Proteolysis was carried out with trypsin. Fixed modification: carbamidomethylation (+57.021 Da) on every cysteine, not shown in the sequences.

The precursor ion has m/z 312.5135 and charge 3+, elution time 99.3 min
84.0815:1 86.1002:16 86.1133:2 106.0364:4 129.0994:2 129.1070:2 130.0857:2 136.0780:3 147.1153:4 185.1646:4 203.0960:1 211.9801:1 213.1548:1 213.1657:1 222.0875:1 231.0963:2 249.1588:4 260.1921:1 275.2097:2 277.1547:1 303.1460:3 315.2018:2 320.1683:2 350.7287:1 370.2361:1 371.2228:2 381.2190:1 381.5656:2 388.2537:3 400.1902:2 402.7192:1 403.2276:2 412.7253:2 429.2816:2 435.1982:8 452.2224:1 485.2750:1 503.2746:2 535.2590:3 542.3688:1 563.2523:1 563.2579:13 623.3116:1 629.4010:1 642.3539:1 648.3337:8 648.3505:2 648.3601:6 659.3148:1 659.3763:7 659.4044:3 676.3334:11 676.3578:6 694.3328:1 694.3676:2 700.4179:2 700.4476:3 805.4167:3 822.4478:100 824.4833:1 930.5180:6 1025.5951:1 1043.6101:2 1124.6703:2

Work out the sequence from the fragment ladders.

Precursor at m/z 312.5135 and 3+, hence neutral mass 934.519 Da.

y series, C-terminal end first, starting from the mass of water plus a proton (19.018):
y1 147.1153: +128.0975 = K
y2 260.1921: +113.0768 = L/I
y3 388.2537: +128.0616 = Q
y4 503.2746: +115.0209 = D
y5 659.3763: +156.1017 = R
y6 822.4478: +163.0715 = Y
Intact peptide (MH+) less the final y ion: 113.08 = L/I

b ions: N-terminus first, starting mass one proton (1.007):
b2 277.1547: +276.1474 = a mass that would fit L/I + Y
b ion 676.3334: +399.1787 = an unresolved gap
MH+ less water exceeds the last b ion by 241.18, corresponding to a mass that would fit K + L/I

Spectrum assigned to LYRDQLK (calc. 934.524 Da). The masses do not tell L from I, so that choice is not read from the ladders.

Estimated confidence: confident, 99%
Labelled peaks:
  84.0815 K-NH3 immonium
  130.0857 y1-NH3
  136.0780 Y immonium
  147.1153 y1
  249.1588 a2
  260.1921 y2
  277.1547 b2
  320.1683 int(YR)
  371.2228 y3-NH3
  388.2537 y3
  400.1902 int(RDQ)
  402.7192 y6-H2O^2
  435.1982 int(YRD)
  485.2750 y4-H2O
  503.2746 y4
  563.2523 int(YRDQ)
  642.3539 y5-NH3
  659.3148 b5-NH3
  659.3763 y5
  676.3334 b5
  805.4167 y6-NH3
  822.4478 y6